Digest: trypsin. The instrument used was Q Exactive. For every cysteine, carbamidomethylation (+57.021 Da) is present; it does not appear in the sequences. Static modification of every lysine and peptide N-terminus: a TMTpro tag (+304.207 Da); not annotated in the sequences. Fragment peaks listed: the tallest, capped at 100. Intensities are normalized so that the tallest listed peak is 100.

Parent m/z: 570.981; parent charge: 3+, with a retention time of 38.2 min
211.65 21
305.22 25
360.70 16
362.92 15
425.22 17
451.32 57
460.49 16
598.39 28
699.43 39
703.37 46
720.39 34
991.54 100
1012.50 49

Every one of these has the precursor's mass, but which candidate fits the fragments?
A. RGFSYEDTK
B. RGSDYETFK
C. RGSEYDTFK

B: RGSDYETFK. b and y ions that find a matching peak: 1 for A, 6 for B and 4 for C.

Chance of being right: 0.99
Ions assigned: y2 = 598.39; y3 = 699.43; y5 = 991.54; b4 = 720.39; b4²⁺ = 360.70; b6 = 1012.50; b4-NH3 = 703.37